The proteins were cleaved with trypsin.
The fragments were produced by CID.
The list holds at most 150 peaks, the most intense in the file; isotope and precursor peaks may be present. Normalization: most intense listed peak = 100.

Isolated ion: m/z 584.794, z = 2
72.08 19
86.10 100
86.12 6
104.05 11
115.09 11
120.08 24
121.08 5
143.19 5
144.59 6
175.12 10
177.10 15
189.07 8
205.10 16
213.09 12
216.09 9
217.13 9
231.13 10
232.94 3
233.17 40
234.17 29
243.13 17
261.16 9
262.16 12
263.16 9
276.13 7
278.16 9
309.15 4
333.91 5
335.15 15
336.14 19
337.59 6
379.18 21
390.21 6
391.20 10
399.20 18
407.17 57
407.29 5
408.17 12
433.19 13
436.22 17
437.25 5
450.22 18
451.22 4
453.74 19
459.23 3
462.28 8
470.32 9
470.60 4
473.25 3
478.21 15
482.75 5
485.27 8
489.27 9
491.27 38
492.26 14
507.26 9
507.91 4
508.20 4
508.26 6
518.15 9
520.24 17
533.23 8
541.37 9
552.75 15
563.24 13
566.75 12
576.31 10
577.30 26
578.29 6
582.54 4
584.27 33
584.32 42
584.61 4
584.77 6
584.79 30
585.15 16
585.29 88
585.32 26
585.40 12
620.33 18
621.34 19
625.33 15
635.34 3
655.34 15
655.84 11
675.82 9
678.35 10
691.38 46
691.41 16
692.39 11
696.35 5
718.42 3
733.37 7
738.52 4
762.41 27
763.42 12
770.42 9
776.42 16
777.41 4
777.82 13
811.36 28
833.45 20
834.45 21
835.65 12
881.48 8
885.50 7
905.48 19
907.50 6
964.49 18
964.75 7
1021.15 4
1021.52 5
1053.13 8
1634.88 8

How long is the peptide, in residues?
It has 12 residues.

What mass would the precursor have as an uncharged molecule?
That works out to 1167.573 Da: (m/z − 1.00728) × 2.

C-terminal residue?
K, lysine.

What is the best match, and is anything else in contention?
{"FGMAAALAGTMK": "near certain, 99%"}

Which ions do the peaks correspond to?
- y4, 436.22
- y5, 507.26
- y6, 620.33
- y7, 691.38
- y8, 762.41
- y9, 833.45
- y10, 964.49
- y10++, 482.75
- y11, 1021.52
- b2, 205.10
- b3, 336.14
- b4, 407.17
- b5, 478.21
- b8, 733.37
- precursor++, 584.79
- L/I immonium, 86.10
- M immonium, 104.05
- F immonium, 120.08
- F immonium M+1, 121.08
- b4 M+1, 408.17
- y5 M+1, 508.26
- y8 M+1, 763.42
- y9 M+1, 834.45

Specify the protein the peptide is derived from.
Very long-chain specific acyl-CoA dehydrogenase, mitochondrial (ACADVL, A0A3Q2H2J1), residues 342 to 353.

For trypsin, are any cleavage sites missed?
No missed cleavages.

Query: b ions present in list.
b2, b3, b4, b5 and b8.